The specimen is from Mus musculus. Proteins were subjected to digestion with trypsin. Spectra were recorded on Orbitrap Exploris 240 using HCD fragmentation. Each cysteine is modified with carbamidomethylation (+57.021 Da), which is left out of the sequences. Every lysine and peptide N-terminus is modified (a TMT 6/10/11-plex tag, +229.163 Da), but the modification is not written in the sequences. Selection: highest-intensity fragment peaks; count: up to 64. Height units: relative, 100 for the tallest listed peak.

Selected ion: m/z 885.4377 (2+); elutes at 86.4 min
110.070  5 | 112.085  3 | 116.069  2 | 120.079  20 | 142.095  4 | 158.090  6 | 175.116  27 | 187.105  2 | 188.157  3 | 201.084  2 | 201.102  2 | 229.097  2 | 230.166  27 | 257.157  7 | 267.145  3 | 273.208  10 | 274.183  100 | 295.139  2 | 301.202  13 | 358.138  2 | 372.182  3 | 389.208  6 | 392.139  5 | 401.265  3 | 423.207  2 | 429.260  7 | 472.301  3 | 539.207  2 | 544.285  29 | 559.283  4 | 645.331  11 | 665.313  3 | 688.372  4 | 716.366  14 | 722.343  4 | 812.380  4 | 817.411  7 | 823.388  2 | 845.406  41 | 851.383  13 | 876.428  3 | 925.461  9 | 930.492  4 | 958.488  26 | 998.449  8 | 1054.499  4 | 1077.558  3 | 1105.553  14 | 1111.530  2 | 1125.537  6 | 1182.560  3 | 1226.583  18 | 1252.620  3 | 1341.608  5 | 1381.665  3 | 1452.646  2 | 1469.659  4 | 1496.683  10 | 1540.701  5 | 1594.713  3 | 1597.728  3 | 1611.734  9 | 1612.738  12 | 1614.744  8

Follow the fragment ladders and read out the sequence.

Precursor m/z 885.4377 at 2+ works out to 1768.861 Da neutral mass.

y ladder as read from the C-terminus, with water plus a proton (19.018) as the base:
y1 175.116: +156.098 = R
y2 274.183: +99.067 = V
y3 389.208: +115.025 = D
y5 665.313: +276.105 = possibly E + F
y6 812.380: +147.067 = F
y7 925.461: +113.081 = L/I
y8 1054.499: +129.038 = E
y9 1125.537: +71.038 = A
y10 1226.583: +101.046 = T
y11 1341.608: +115.025 = D
y12 1469.659: +128.051 = Q
From: last y ion; to: whole peptide (MH+); difference: 300.21 = A with the terminal +229.16

Series: b; read from: N-terminus; start: a proton (1.007):
b1 301.202: +300.195 = A with the terminal +229.16
b2 429.260: +128.058 = Q
b3 544.285: +115.025 = D
b4 645.331: +101.046 = T
b5 716.366: +71.035 = A
b6 845.406: +129.040 = E
b7 958.488: +113.082 = L/I
b8 1105.553: +147.065 = F
b9 1252.620: +147.067 = F
b10 1381.665: +129.045 = E
b11 1496.683: +115.018 = D
Final b -> MH+ less water: 255.17 = possibly R + V

For the matched peptide, AQDTAELFFEDVR, the calculated mass is 1768.883 Da. Note that the steps do not separate L from I.

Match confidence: secure
Identified fragments:
R-NH3 immonium 112.085
F immonium 120.079
y1-NH3 158.090
y1 175.116
internal AE 201.084
intact tag 230.166
y2-NH3 257.157
internal FF-CO 267.145
a1 273.208
y2 274.183
internal FF 295.139
b1 301.202
y3-NH3 372.182
y3 389.208
internal FED 392.139
a2 401.265
b2 429.260
internal FFED 539.207
b3 544.285
b4 645.331
y5 665.313
a5 688.372
b5 716.366
y6 812.380
a6 817.411
b6 845.406
p-H2O++ 876.428
y7 925.461
a7 930.492
b7 958.488
y8 1054.499
a8 1077.558
b8 1105.553
y9 1125.537
y10 1226.583
b9 1252.620
y11 1341.608
b10 1381.665
y12-NH3 1452.646
y12 1469.659
b11 1496.683